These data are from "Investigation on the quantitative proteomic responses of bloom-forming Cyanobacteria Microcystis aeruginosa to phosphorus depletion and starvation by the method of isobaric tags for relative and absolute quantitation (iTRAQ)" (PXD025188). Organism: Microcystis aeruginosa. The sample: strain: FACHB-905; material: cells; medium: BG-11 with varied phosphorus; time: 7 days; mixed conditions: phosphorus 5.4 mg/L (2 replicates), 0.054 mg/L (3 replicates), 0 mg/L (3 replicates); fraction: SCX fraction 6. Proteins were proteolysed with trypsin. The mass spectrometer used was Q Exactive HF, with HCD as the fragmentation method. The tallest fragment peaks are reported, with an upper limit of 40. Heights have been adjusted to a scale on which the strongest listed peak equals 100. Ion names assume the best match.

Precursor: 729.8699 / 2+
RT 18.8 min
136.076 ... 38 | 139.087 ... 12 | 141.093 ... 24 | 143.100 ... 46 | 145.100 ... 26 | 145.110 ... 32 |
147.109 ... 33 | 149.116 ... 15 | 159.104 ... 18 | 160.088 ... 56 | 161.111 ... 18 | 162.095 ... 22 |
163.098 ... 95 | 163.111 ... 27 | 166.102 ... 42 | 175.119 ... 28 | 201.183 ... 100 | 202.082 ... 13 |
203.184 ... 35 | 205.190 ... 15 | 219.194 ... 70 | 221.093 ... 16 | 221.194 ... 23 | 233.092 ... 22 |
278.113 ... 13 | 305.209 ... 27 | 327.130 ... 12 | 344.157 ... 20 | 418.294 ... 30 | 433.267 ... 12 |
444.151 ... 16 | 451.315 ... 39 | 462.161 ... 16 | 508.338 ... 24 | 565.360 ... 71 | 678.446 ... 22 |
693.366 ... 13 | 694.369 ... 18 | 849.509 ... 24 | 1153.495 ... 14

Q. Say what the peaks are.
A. y1 = 451.315, y2 = 508.338, y3 = 565.360, y4 = 678.446, y6 = 849.509, b2 = 221.093, b3 = 278.113, b5-17 = 462.161, GGS internal = 202.082, Imm-Y = 136.076, whole tag = 305.209

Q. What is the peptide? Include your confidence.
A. YGGSNMGNLGGK(+304.21), probability 99%

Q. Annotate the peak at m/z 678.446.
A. m/z 678.446 corresponds to y4, i.e. the last 4 residues (LGGK), charge 1+.

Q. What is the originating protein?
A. 1,4-alpha-glucan branching enzyme GlgB (glgB, B0JGF9), residues 713 to 724.

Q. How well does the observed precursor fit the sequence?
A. The calculated m/z is 729.8693, so the error is +0.9 ppm.